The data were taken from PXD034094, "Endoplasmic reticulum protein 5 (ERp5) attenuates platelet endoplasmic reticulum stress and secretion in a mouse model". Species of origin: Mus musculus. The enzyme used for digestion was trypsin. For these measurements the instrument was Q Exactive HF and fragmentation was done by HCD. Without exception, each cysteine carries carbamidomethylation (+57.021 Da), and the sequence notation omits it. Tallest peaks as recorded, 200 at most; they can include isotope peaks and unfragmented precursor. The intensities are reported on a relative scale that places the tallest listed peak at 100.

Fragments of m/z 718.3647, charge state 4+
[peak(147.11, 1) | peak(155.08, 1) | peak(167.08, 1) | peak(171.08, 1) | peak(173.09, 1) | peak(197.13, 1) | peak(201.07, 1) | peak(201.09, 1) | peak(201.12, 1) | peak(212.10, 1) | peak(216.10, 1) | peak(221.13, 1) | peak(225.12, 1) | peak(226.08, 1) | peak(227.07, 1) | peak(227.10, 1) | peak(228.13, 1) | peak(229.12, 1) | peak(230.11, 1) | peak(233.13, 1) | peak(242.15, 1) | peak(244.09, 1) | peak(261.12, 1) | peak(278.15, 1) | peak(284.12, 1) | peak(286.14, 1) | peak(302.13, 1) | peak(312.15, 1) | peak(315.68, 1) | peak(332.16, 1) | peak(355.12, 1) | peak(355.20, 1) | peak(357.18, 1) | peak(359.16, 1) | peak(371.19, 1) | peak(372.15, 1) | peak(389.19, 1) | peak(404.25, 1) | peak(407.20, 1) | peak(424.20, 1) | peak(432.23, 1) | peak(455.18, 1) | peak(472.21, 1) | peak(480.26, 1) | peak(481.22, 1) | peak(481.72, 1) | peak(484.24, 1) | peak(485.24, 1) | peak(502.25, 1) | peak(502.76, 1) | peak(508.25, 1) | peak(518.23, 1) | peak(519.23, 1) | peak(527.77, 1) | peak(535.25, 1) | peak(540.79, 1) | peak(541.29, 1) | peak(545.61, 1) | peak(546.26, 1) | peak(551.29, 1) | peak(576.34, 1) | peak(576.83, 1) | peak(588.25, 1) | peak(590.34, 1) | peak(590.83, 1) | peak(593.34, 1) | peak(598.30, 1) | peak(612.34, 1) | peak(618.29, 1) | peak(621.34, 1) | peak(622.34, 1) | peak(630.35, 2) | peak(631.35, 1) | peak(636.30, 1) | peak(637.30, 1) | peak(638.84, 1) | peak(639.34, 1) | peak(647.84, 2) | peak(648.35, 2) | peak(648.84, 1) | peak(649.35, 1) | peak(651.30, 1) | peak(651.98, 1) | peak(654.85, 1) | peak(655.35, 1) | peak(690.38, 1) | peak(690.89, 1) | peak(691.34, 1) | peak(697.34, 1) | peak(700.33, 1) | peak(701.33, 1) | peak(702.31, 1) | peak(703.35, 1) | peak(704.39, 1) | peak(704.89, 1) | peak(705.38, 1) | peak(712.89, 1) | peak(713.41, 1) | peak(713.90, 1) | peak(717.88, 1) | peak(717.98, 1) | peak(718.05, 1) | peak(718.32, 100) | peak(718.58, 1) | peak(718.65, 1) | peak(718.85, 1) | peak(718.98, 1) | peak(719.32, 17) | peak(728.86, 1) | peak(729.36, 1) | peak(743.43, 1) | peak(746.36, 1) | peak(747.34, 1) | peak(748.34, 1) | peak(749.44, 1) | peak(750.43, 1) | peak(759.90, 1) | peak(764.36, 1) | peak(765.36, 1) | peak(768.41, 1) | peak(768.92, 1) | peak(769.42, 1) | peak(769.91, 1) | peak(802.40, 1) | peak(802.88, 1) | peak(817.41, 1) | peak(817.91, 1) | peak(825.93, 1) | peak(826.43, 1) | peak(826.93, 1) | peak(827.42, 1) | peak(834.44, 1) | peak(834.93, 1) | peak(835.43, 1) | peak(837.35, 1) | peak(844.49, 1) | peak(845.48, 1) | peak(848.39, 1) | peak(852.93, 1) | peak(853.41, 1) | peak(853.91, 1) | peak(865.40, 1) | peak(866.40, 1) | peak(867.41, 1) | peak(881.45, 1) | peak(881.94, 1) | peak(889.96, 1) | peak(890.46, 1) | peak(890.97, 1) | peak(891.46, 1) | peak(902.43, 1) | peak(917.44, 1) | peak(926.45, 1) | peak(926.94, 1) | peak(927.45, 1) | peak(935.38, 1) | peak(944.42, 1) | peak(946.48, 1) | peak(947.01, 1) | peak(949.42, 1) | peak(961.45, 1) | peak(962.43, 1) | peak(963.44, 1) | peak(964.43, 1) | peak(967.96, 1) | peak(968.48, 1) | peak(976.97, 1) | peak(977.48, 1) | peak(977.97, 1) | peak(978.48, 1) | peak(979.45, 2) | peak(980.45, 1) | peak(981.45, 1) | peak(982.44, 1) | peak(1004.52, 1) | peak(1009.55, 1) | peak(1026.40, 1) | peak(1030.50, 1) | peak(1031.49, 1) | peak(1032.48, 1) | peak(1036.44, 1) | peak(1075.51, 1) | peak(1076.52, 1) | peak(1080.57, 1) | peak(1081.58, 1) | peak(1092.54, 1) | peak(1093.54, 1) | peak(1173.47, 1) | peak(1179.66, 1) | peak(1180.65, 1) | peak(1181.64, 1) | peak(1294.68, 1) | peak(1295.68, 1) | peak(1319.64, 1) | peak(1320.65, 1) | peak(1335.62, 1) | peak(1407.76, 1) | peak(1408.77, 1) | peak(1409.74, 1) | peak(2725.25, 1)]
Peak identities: 147.11 [y(1)]; 201.12 [internal DL-CO]; 212.10 [internal TQ-H2O]; 216.10 [internal NT]; 225.12 [b(2)-NH3]; 228.13 [internal IN]; 229.12 [internal DL]; 230.11 [internal TQ]; 242.15 [b(2)]; 244.09 [internal QD]; 261.12 [y(2)-NH3]; 278.15 [y(2)]; 286.14 [internal AVD]; 332.16 [internal PYA]; 357.18 [internal DLQ]; 359.16 [internal TQE]; 371.19 [b(3)]; 372.15 [internal QDQ]; 389.19 [y(3)-H2O]; 407.20 [y(3)]; 424.20 [y(7)-H2O 2+]; 432.23 [b(11) 3+]; 472.21 [internal DLQD]; 480.26 [a(4)]; 481.22 [y(8)-H2O 2+]; 481.72 [y(8)-NH3 2+]; 485.24 [internal LQDQ]; 508.25 [b(4)]; 518.23 [y(4)-NH3]; 535.25 [y(4)]; 540.79 [b(9) 2+]; 541.29 [b(9) 2+ 13C]; 546.26 [internal PYAVD]; 590.34 [b(10) 2+]; 593.34 [a(5)]; 618.29 [y(5)-H2O]; 621.34 [b(5)]; 622.34 [b(5) 13C]; 636.30 [y(5)]; 637.30 [y(5) 13C]; 638.84 [b(11)-H2O 2+]; 639.34 [b(11)-H2O 2+ 13C]; 647.84 [b(11) 2+]; 648.35 [b(11) 2+ 13C]; 648.84 [b(11) 2+ 13C2]; 649.35 [b(11) 2+ 13C3]; 704.39 [b(12) 2+]; 704.89 [b(12) 2+ 13C]; 746.36 [y(6)-H2O]; 747.34 [y(6)-NH3]; 748.34 [y(6)-NH3 13C]; 749.44 [b(6)]; 759.90 [b(13)-NH3 2+]; 764.36 [y(6)]; 765.36 [y(6) 13C]; 768.41 [b(13) 2+]; 768.92 [b(13) 2+ 13C]; 769.42 [b(13) 2+ 13C2]; 817.41 [b(14)-NH3 2+]; 817.91 [b(14)-NH3 2+ 13C]; 825.93 [b(14) 2+]; 826.43 [b(14) 2+ 13C]; 826.93 [b(14) 2+ 13C2]; 848.39 [y(7)-NH3]; 865.40 [y(7)]; 866.40 [y(7) 13C]; 867.41 [y(7) 13C2]; 881.45 [b(15)-NH3 2+]; 889.96 [b(15) 2+]; 890.46 [b(15) 2+ 13C]; 890.97 [b(15) 2+ 13C2]; 961.45 [y(8)-H2O]; 962.43 [y(8)-NH3]; 963.44 [y(8)-NH3 13C]; 979.45 [y(8)]; 980.45 [y(8) 13C]; 981.45 [y(8) 13C2]; 1009.55 [b(8)]; 1075.51 [y(9)-NH3]; 1080.57 [b(9)]; 1092.54 [y(9)]; 1179.66 [b(10)]; 1180.65 [b(10) 13C]; 1294.68 [b(11)]; 1295.68 [b(11) 13C]; 1335.62 [y(11)]; 1407.76 [b(12)]; 1408.77 [b(12) 13C]
Best match: LQEHLKPYAVDLQDQINTQTQEMK (firm, 99%)
Chemical formula: C124H200N34O42S | Monoisotopic mass: 2869.4280 Da | Backbone bonds with an ion: 21 of 23 | Protein match: Apolipoprotein A-IV (Apoa4, P06728) | Protein positions: 131-154 | Species: Mus musculus | Measured neutral mass: 2869.430 Da | Stretches of unproven order: L1-Q2, P7-Y8